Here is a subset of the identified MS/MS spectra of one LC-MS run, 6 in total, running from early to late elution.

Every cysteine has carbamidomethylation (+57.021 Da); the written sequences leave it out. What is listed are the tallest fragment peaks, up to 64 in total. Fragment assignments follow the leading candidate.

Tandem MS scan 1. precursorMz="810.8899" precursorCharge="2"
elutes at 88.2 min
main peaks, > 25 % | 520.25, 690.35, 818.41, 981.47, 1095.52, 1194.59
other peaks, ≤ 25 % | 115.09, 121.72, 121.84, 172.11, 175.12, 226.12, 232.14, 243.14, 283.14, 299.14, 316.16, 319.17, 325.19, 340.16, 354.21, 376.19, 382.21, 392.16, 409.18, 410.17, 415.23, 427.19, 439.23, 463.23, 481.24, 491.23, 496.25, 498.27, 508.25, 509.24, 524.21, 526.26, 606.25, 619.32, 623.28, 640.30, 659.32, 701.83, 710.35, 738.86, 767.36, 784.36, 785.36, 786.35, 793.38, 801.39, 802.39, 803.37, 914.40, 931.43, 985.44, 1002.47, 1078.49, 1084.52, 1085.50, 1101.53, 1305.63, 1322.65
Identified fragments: 175.12: y1, 232.14: y2, 319.17: y3, 376.19: y4, 463.23: y5, 520.25: y6, 619.32: y7, 690.35: y8, 818.41: y9, 981.47: y10, 1095.52: y11, 1194.59: y12, 1322.65: y13, 710.35: y14²⁺, 738.86: y15²⁺, 299.14: b4, 427.19: b5, 526.26: b6, 640.30: b7, 803.37: b8, 931.43: b9, 1002.47: b10, 1101.53: b11, 801.39: y9-NH3, 1078.49: y11-NH3, 1305.63: y13-NH3, 701.83: y14-NH3²⁺, 409.18: b5-H2O, 410.17: b5-NH3, 508.25: b6-H2O, 509.24: b6-NH3, 623.28: b7-NH3, 785.36: b8-H2O, 786.35: b8-NH3, 914.40: b9-NH3, 985.44: b10-NH3, 1084.52: b11-NH3, 498.27: a6, 802.39: prec-NH3²⁺, 226.12: int PQ, 283.14: int GPQ, 325.19: int PQV, 340.16: int GGPQ, 382.21: int GPQV, 439.23: int PQVN
ID: SGGPQVNYQAVGSGSGR (confident)
PTMs: none; Formula: C66H105N23O25; Mass error: +0.0 ppm; Backbone bonds with an ion: 15 of 16; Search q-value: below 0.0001

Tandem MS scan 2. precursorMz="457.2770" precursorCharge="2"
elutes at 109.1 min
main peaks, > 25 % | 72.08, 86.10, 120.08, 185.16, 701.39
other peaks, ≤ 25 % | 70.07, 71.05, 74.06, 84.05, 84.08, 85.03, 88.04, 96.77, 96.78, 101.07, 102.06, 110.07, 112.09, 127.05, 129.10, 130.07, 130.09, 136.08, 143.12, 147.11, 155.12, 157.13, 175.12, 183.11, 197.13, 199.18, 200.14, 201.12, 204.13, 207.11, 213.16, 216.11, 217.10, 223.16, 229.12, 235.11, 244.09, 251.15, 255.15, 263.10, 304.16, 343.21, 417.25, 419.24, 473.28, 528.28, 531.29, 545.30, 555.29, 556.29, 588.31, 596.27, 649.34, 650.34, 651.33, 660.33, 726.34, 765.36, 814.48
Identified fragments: 175.12: y1, 473.28: y4, 588.31: y5, 701.39: y6, 814.48: y7, 213.16: b2, 185.16: a2, 201.12: int LD-CO, 229.12: int LD, 72.08: Imm-V, 84.05: Imm-Q-NH3, 86.10: Imm-L/I, 88.04: Imm-D, 101.07: Imm-Q, 112.09: Imm-R-NH3
ID: VLLDGQLR (fairly confident)
PTMs: none; Formula: C40H72N12O12; Mass error: +0.2 ppm; Backbone bonds with an ion: 5 of 7; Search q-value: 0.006

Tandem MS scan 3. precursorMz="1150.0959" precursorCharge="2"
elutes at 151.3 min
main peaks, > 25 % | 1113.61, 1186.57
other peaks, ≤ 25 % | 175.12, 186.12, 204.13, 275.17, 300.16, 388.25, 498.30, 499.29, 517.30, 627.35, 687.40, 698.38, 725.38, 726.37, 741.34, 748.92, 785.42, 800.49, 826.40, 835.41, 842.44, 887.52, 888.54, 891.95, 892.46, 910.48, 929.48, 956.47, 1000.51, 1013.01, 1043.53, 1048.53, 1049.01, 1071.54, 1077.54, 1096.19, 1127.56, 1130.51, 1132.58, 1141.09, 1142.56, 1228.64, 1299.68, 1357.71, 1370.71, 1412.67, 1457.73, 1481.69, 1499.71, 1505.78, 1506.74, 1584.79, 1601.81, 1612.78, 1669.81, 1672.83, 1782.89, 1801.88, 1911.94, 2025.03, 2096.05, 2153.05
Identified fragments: 204.13: y2, 275.17: y3, 388.25: y4, 517.30: y5, 687.40: y7, 800.49: y8, 887.52: y9, 1113.61: y11, 1228.64: y12, 1299.68: y13, 1370.71: y14, 1457.73: y15, 1601.81: y17, 1672.83: y18, 1801.88: y19, 498.30: b4, 627.35: b5, 698.38: b6, 785.42: b7, 842.44: b8, 929.48: b9, 1000.51: b10, 1071.54: b11, 1186.57: b12, 1412.67: b14, 1499.71: b15, 1612.78: b16, 1669.81: b17, 835.41: b17²⁺, 1782.89: b18, 891.95: b18²⁺, 1911.94: b19, 956.47: b19²⁺, 2025.03: b20, 1013.01: b20²⁺, 2096.05: b21, 1048.53: b21²⁺, 2153.05: b22, 186.12: y2-H2O, 499.29: y5-H2O, 1584.79: y17-NH3, 1481.69: b15-H2O, 741.34: b15-H2O²⁺, 826.40: b17-H2O²⁺, 1141.09: prec-H2O²⁺, 300.16: int GIE
ID: LIRDEASGSAADPESIGIELAGK (confident)
PTMs: none; Formula: C97H163N27O37; Mass error: +3.0 ppm; Backbone bonds with an ion: 18 of 22; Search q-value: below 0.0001

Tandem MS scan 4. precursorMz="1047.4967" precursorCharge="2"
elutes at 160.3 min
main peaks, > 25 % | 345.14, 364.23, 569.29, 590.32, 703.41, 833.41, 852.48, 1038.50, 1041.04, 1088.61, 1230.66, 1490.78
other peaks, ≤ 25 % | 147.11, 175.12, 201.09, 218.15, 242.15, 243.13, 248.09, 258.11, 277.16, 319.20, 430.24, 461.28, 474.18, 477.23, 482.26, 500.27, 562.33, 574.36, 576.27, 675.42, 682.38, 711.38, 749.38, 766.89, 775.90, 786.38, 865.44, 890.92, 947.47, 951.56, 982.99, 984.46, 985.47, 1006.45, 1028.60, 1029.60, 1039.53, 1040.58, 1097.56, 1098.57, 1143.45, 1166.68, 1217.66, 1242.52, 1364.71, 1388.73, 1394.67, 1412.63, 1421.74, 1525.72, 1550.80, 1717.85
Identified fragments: 147.11: y1, 218.15: y2, 319.20: y3, 482.26: y4, 569.29: y5, 682.38: y6, 852.48: y8, 951.56: y9, 1088.61: y10, 1217.66: y11, 1364.71: y12, 1421.74: y13, 711.38: y13²⁺, 1550.80: y14, 775.90: y14²⁺, 833.41: y15²⁺, 890.92: y16²⁺, 947.47: y17²⁺, 982.99: y18²⁺, 201.09: b2, 1143.45: b10, 1242.52: b11, 1412.63: b13, 1525.72: b14, 766.89: y14-H2O²⁺, 1038.50: prec-H2O²⁺
ID: EALDDEGFEHVGIISYTAK (fairly confident)
PTMs: none; Formula: C93H140N22O33; Mass error: -7.9 ppm; Backbone bonds with an ion: 17 of 18; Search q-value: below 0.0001

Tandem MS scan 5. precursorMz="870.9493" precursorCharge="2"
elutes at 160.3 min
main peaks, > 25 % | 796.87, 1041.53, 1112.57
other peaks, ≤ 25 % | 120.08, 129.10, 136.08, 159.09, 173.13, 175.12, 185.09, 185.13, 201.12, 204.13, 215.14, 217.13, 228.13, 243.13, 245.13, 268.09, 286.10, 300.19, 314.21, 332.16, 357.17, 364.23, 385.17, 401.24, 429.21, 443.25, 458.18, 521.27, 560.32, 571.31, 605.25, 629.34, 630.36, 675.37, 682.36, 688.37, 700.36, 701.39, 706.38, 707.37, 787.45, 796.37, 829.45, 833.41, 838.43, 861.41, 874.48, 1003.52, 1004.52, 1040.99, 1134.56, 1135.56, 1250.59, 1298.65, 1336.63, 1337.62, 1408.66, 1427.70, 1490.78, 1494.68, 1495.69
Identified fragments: 175.12: y1, 630.36: y6, 701.39: y7, 829.45: y8, 1041.53: y10, 521.27: y10²⁺, 1112.57: y11, 1298.65: y12, 1427.70: y13, 201.12: b2, 314.21: b3, 443.25: b4, 629.34: b5, 700.36: b6, 682.36: b6-H2O, 173.13: a2, 215.14: int LE-CO, 243.13: int LE, 429.21: int LEW, 159.09: Imm-W
ID: TVLEWAPDQAPLGSTR (confident)
PTMs: none; Formula: C77H121N21O25; Mass error: -0.1 ppm; Backbone bonds with an ion: 9 of 15; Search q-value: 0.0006

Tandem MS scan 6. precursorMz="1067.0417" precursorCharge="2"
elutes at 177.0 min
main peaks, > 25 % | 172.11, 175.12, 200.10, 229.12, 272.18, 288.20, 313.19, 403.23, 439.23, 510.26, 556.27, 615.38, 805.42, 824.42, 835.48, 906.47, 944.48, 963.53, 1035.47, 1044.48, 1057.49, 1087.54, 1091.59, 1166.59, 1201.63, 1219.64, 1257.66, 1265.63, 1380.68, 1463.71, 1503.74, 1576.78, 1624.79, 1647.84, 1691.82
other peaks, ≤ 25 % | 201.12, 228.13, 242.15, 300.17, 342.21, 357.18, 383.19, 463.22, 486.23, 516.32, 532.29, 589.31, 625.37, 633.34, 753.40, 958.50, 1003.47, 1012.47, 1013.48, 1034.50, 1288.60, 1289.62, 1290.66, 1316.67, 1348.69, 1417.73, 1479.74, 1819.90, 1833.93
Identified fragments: 175.12: y1, 805.42: y9, 906.47: y10, 1166.59: y12, 633.34: y13²⁺, 1380.68: y14, 1479.74: y15, 1647.84: y17, 824.42: y17²⁺, 300.17: b2, 486.23: b4, 753.40: b7, 272.18: a2, 383.19: int DPAV
ID: WIADPAVDVM[Oxidation]ITSGGTGLTGR (fairly confident)
PTMs: oxidation on M10; Formula: C92H149N25O31S; Mass error: +5.5 ppm; Backbone bonds with an ion: 9 of 20; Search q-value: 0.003

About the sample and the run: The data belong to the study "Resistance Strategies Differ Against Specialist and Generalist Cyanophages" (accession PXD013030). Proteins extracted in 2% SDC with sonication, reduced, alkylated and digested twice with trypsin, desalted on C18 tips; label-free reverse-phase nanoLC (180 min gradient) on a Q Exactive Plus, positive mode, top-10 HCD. Recorded for this sample: organism: Synechococcus; treatment: cyanophage infection. Proteins were subjected to digestion with trypsin. Fragmented by HCD.